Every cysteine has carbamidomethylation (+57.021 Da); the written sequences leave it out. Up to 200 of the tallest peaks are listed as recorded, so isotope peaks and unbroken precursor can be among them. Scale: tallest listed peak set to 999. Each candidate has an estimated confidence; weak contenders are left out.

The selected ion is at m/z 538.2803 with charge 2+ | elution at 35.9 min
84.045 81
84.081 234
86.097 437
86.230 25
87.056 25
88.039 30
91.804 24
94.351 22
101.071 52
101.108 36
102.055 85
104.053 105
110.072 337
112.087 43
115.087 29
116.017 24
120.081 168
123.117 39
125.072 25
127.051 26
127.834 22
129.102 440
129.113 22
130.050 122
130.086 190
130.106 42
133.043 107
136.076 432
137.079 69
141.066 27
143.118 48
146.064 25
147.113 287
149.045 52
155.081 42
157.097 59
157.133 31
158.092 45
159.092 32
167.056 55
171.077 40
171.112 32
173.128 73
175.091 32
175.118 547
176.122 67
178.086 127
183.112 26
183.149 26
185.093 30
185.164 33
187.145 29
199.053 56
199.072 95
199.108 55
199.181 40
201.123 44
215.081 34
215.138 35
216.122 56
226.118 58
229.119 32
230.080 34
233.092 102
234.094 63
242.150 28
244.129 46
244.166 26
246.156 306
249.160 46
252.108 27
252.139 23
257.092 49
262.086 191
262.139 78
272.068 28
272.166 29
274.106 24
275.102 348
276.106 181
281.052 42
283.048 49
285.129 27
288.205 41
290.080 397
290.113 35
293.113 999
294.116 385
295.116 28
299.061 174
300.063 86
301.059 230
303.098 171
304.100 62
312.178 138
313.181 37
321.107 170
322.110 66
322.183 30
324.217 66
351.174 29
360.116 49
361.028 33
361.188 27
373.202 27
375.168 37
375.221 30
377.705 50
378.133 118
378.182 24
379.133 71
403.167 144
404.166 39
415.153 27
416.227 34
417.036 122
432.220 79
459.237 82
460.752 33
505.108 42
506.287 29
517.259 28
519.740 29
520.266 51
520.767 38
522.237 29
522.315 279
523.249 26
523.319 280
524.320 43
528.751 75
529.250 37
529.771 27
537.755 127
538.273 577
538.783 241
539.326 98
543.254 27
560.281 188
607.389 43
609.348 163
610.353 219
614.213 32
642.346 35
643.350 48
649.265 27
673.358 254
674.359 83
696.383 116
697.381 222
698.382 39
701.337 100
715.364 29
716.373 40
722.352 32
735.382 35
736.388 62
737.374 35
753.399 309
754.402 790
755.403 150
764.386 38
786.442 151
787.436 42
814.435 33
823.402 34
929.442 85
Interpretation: no reliable match
Observed mass: 1074.546 Da

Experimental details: Taxon: Mus musculus. The digesting enzyme was trypsin. Fragmented by HCD.